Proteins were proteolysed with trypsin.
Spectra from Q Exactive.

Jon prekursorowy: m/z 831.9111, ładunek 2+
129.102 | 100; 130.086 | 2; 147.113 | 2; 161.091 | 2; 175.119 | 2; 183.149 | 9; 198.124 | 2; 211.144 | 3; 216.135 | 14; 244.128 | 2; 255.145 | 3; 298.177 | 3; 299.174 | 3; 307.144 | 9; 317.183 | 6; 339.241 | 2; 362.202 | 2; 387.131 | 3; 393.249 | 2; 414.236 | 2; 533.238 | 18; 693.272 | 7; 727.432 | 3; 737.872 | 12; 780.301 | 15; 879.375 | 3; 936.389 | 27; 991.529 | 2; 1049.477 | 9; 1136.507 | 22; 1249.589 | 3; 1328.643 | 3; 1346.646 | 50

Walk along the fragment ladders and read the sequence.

The precursor ion at m/z 831.9111 carries charge 2+, so its neutral mass is 1661.808 Da.

From the C-terminus, the y series, with water plus one proton (19.018) as its origin:
y1 147.113: +128.095 = K
y2 307.144: +160.031 = C(+57.02)
y4 533.238: +226.094 = a gap that could be E + P
y5 693.272: +160.034 = C(+57.02)
y6 780.301: +87.029 = S
y7 879.375: +99.074 = V
y8 936.389: +57.014 = G
y9 1049.477: +113.088 = L/I
y10 1136.507: +87.030 = S
y11 1249.589: +113.082 = L/I
y12 1346.646: +97.057 = P
Delta mass, final y ion to intact peptide (MH+): 316.17 = a gap of unknown composition

From the N-terminus, the b series, with one proton (1.007) as its origin:
b? 317.183: +316.176 = a gap of unknown composition
b? 414.236: +97.053 = P
b? 727.432: +313.196 = a gap of unknown composition

Reading, N- to C-terminus: [gap 316.176]PLSLGVSC[Carbamidomethyl][gap 226.094]C[Carbamidomethyl]K (unresolved stretches are given as masses). L = Leu or Ile.

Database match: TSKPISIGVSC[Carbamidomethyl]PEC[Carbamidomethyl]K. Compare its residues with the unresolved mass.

TSK weighs 316.175, for the gap of 316.176.
PE weighs 226.095, for the gap of 226.094.
The whole peptide comes to 1661.812 Da, against 1661.808 measured.

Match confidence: 0.99
Annotated peaks: 129.102 (y1-18); 130.086 (y1-17); 147.113 (y1); 161.091 (a2); 183.149 (int. PI-28); 198.124 (int. SK-18); 211.144 (int. PI); 216.135 (int. SK); 244.128 (int. GVS); 298.177 (int. PIS); 299.174 (b3-18); 307.144 (y2); 317.183 (b3); 339.241 (int. KPI); 387.131 (int. C[Carbamidomethyl]PE); 414.236 (b4); 533.238 (y4); 693.272 (y5); 727.432 (b7); 737.872 (y13^2+); 780.301 (y6); 879.375 (y7); 936.389 (y8); 1049.477 (y9); 1136.507 (y10); 1249.589 (y11); 1328.643 (y12-18); 1346.646 (y12)